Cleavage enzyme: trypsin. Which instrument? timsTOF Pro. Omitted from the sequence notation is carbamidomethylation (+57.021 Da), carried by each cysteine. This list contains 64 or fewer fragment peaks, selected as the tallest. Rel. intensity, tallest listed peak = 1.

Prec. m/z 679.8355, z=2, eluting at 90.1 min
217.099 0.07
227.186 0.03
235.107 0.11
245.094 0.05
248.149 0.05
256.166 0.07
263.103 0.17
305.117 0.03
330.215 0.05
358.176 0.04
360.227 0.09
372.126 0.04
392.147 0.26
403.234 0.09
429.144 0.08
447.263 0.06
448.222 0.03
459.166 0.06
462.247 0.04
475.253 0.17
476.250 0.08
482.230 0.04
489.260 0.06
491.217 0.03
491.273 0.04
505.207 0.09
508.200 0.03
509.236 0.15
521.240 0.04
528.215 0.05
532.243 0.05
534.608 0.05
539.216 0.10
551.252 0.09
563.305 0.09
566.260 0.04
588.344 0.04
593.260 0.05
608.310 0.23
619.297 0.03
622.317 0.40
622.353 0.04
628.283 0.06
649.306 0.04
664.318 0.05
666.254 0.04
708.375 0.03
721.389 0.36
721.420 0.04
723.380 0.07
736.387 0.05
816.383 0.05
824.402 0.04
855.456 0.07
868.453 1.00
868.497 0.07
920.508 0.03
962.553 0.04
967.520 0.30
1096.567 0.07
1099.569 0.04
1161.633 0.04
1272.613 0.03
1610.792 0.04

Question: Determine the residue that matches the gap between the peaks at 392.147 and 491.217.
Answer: Between the peaks lies a gap of 99.070, matching valine (V), for which the residue mass is 99.068.

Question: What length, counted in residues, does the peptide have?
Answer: A total of 12 residues.

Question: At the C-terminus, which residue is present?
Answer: Lysine (K).

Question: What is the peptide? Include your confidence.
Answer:
1) DFEVFVFDVGGK, probability 0.99

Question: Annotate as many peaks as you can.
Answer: [(868.453, "y8"), (622.317, "y6"), (721.389, "y7"), (967.520, "y9"), (392.147, "b3"), (475.253, "y5"), (263.103, "b2"), (509.236, "int(FVFD)"), (235.107, "a2"), (360.227, "y4"), (1096.567, "y10"), (245.094, "b2-18"), (491.217, "b4")]

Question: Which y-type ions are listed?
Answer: y4, y5, y6, y7, y8, y9 and y10.